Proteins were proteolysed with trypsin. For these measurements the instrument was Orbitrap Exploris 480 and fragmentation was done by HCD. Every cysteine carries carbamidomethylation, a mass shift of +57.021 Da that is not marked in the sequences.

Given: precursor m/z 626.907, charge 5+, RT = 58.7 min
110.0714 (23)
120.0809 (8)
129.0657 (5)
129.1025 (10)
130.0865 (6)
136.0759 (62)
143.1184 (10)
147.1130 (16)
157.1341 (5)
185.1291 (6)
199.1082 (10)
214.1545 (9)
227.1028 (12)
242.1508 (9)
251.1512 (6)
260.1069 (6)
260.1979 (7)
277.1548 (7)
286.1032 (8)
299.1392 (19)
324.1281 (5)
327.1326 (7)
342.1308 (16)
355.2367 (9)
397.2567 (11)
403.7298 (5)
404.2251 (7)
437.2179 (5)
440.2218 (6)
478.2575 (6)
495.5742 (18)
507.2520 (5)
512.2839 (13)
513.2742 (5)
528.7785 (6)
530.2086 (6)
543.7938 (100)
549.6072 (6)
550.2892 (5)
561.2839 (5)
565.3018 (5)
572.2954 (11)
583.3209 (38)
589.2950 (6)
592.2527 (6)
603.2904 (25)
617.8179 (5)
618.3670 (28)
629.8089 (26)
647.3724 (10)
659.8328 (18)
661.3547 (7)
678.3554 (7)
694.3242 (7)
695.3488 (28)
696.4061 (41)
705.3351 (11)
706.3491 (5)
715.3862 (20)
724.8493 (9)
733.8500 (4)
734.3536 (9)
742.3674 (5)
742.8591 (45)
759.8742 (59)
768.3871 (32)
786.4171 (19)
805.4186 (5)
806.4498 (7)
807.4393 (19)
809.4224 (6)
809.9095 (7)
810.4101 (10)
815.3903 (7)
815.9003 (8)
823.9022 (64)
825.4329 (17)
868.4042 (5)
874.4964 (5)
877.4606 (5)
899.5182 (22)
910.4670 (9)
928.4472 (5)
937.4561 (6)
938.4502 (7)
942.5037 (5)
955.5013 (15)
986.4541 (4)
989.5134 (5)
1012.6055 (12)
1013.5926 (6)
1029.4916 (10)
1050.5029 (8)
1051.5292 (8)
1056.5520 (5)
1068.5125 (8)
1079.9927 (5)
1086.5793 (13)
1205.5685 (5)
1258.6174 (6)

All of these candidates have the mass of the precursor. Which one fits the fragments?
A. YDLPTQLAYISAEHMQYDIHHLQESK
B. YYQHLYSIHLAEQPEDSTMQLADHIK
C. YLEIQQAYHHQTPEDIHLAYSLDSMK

It is B, YYQHLYSIHLAEQPEDSTMQLADHIK.

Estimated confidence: firm
Fragment annotation: 147.1130 y1; 260.1979 y2; 397.2567 y3; 512.2839 y4; 583.3209 y5; 696.4061 y6; 955.5013 y8; 478.2575 y8 2+; 1056.5520 y9; 528.7785 y9 2+; 572.2954 y10 2+; 1258.6174 y11; 629.8089 y11 2+; 694.3242 y12 2+; 742.8591 y13 2+; 495.5742 y13 3+; 327.1326 b2; 592.2527 b4; 705.3351 b5; 868.4042 b6; 1068.5125 b8; 1205.5685 b9; 603.2904 b9 2+; 659.8328 b10 2+; 440.2218 b10 3+; 695.3488 b11 2+; 759.8742 b12 2+; 823.9022 b13 2+; 549.6072 b13 3+; 129.1025 y1-H2O; 130.0865 y1-NH3; 806.4498 y7-H2O; 807.4393 y7-NH3; 403.7298 y7-H2O 2+; 404.2251 y7-NH3 2+; 733.8500 y13-H2O 2+; 734.3536 y13-NH3 2+; 1050.5029 b8-H2O; 815.3903 b13-NH3 2+; 928.4472 b15-NH3 2+; 1079.9927 b18-NH3 2+; 299.1392 a2; 157.1341 int. LA-CO; 185.1291 int. LA; 199.1082 int. PE-CO; 214.1545 int. QL-CO; 227.1028 int. PE; 242.1508 int. QL; 251.1512 int. HL; 260.1069 int. MQ; 277.1548 int. LY; 324.1281 int. ADH; 342.1308 int. PED; 437.2179 int. LADH; 530.2086 int. PEDST; 110.0714 imm H; 136.0759 imm Y